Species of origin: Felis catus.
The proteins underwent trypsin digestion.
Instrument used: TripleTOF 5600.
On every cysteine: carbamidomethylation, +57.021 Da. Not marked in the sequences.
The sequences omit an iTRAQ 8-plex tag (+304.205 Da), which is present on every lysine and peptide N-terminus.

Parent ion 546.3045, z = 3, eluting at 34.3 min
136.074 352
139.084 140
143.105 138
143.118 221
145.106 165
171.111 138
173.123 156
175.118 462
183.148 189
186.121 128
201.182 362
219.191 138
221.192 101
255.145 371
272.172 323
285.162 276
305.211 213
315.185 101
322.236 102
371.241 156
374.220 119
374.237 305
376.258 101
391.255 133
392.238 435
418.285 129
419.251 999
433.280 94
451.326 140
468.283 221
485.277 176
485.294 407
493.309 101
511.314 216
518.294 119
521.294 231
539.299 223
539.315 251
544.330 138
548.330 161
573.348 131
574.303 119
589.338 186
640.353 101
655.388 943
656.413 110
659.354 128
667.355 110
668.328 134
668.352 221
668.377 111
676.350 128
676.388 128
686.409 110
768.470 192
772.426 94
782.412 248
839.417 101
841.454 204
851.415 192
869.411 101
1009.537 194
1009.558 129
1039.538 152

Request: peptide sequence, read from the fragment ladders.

The 3+ precursor ion, m/z 546.3045, has neutral mass 1635.892 Da.

y series from the C-terminal end, starting value H2O + H+ (19.018):
y1 175.118: +156.100 = R
y2 272.172: +97.054 = P
y3 371.241: +99.069 = V
y4 485.277: +114.036 = N
y6 655.388: +170.111 = a gap, perhaps A + V, or G + L/I
y7 768.470: +113.082 = L/I
Delta (MH+ - last y): 868.43 = a stretch that the mass alone does not identify

Stepping through the b ions from the N-terminus, beginning from a proton (1.007):
b1 392.238: +391.231 = S with the terminal +304.21
b2 539.315: +147.077 = F
b3 668.352: +129.037 = E
b4 782.412: +114.060 = N
b(n) 1039.538: +257.126 = a gap, perhaps A + W

The complement of y 768.470 lies 87.02 from b 782.412: S
The complement of y 655.388 lies 57.02 from b 1039.538: G
The complement of y 485.277 lies 113.09 from b 1039.538: L/I

The matched peptide is SFENSLGINVPR, calculated mass 1635.889 Da. Caveat: nothing in these steps tells L from I.

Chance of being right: 99%
Assignments:
143.118 LG-CO internal
171.111 LG internal
175.118 y1+
186.121 y3++
255.145 y2-NH3+
272.172 y2+
305.211 tag ion
371.241 y3+
392.238 b1+
419.251 y8-H2O++
485.277 y4+
511.314 a2+
521.294 b2-H2O+
539.315 b2+
640.353 a3+
655.388 y6+
668.352 b3+
768.470 y7+
782.412 b4+
851.415 b5-H2O+
1039.538 b7+